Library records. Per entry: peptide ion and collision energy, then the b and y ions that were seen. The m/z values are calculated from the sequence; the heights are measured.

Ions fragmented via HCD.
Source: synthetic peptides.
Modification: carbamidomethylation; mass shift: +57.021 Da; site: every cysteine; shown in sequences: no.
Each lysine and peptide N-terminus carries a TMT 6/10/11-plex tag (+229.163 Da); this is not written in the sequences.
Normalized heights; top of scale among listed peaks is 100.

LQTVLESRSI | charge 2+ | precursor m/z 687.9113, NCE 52
<peaks>
    132.1019	15 = y1
    219.1339	24 = y2
    343.2543	93 = b1
    375.2350	9 = y3
    462.2671	34 = y4
    471.3128	100 = b2
    572.3605	91 = b3
    591.3097	9 = y5
    671.4290	36 = b4
    704.3937	5 = y6
    784.5130	8 = b5
    803.4622	2 = y7
    904.5098	1 = y8
    913.5556	3 = b6
    1032.5684	2 = y9
</peaks>

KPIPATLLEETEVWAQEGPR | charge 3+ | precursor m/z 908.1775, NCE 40
<peaks>
    175.1190	15 = y1
    272.1717	7 = y2
    294.2177	14 = b1^2+
    329.1932	41 = y3
    342.7441	9 = b2^2+
    399.2861	65 = b3^2+
    447.8125	5 = b4^2+
    458.2358	6 = y4
    483.3311	59 = b5^2+
    533.8549	100 = b6^2+
    586.2944	8 = y5
    587.4281	58 = b1
    590.3969	44 = b7^2+
    646.9390	20 = b8^2+
    657.3315	22 = y6
    684.4809	9 = b2
    711.4603	15 = b9^2+
    775.9816	5 = b10^2+
    797.5649	33 = b3
    843.4108	37 = y7
    942.4792	23 = y8
    965.6548	10 = b5
    1066.7025	15 = b6
    1071.5217	17 = y9
    1172.5695	20 = y10
    1179.7865	6 = b7
    1301.6121	16 = y11
    1430.6547	18 = y12
    1543.7388	6 = y13
    1656.8228	3 = y14
</peaks>

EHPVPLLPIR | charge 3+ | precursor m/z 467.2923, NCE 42
<peaks>
    175.1190	18 = y1
    248.6395	10 = b2^2+
    297.1659	4 = b3^2+
    346.7001	2 = b4^2+
    354.7420	2 = y6^2+
    359.2128	54 = b1
    385.2558	22 = y3
    496.2717	100 = b2
    498.3398	16 = y4
    593.3245	3 = b3
    611.4239	11 = y5
    692.3929	2 = b4
    708.4767	34 = y6
</peaks>